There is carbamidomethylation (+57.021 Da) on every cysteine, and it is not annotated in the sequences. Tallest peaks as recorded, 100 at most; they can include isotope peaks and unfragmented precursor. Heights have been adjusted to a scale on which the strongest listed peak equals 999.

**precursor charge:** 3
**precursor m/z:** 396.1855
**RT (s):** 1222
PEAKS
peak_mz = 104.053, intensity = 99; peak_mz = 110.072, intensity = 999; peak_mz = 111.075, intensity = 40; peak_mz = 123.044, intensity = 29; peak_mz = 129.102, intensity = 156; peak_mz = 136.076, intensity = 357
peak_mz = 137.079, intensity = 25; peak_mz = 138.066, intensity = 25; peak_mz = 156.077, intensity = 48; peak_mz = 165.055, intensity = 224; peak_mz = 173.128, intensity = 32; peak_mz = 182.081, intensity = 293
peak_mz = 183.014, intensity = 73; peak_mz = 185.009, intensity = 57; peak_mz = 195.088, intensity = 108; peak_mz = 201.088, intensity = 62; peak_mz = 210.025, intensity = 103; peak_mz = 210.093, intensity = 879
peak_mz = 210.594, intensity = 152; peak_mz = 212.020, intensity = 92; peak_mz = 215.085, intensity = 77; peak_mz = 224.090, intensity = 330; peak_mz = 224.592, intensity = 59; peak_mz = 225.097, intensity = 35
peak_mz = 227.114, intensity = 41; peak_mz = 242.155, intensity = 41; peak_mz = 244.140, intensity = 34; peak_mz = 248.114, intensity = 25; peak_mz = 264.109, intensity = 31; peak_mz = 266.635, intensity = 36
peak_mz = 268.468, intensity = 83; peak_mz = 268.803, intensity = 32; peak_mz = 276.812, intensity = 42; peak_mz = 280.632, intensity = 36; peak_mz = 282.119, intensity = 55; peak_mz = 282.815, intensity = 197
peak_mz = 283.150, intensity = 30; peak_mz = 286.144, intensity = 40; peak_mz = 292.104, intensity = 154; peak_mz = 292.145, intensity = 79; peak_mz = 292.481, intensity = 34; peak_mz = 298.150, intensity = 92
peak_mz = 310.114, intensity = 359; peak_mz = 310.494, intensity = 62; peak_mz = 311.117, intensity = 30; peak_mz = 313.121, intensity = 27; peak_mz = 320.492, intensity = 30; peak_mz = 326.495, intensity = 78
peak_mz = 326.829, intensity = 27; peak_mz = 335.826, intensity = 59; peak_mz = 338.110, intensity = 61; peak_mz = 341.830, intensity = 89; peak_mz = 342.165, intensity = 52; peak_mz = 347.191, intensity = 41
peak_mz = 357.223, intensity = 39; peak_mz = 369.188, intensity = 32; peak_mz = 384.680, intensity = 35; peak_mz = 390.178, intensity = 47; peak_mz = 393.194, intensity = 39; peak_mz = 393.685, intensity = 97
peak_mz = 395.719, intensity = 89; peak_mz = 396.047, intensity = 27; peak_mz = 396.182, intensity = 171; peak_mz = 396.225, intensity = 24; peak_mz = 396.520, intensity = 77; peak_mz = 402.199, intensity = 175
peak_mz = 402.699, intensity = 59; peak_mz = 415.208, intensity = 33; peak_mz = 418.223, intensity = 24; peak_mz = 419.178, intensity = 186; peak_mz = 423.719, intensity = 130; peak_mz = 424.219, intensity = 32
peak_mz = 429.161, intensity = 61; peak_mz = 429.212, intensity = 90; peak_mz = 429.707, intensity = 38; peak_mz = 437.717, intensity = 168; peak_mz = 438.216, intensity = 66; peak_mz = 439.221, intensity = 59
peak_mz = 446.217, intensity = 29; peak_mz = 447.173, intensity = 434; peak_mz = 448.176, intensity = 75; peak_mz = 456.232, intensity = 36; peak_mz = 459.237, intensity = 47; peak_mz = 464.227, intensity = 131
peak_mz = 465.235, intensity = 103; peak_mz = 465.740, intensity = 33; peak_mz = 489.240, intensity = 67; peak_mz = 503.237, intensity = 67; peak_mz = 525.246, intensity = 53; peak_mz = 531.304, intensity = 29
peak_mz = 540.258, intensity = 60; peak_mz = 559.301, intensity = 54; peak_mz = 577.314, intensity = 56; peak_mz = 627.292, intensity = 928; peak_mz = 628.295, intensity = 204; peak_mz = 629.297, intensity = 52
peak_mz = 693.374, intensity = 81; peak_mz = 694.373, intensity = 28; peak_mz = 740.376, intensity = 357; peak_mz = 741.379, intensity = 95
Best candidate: HGDHLSRAMY
Reliability: near certain
Next best: none
Chemical formula: C50H75N17O15S | Matched intensity: 59% | From protein: Double-stranded RNA-specific editase 1 (ADARB1, P78563) | Position in protein: 592-601 | Organism: Homo sapiens
Identified fragments:
ion	m/z
y1 +Y	182.081
y2 +M	313.121
y4 +RA	540.258
y5 +S	627.292
y6 +L	740.376
y9²⁺ +GDH	525.246
b2 +HG	195.088
b3 +D	310.114
b4 +H	447.173
b4²⁺	224.090
b5²⁺ +L	280.632
b7²⁺ +SR	402.199
b8²⁺ +A	437.717
b9²⁺ +M	503.237
b3-H2O	292.104
b4-H2O	429.161
b4-H2O²⁺	215.085
b7-H2O²⁺	393.194
b7-NH3²⁺	393.685
a3	282.119
a4	419.178
parent-H2O³⁺	390.178
parent³⁺	396.182
int. SR	244.140
int. LSR	357.223
int. SRAM	446.217
imm(M)	104.053
imm(H)	110.072
imm(Y)	136.076
imm(H) M+1	111.075
imm(Y) M+1	137.079
b4²⁺ M+1	224.592
b3 M+1	311.117
parent³⁺ M+1	396.520
b7²⁺ M+1	402.699
b8²⁺ M+1	438.216
b4 M+1	448.176
y5 M+1	628.295
y5 M+2	629.297
y6 M+1	741.379

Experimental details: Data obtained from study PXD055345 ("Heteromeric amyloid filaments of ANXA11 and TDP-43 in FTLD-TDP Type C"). Source organism: Homo sapiens. Digestion was done with chymotrypsin. How were the spectra acquired? On Q Exactive Plus, using HCD.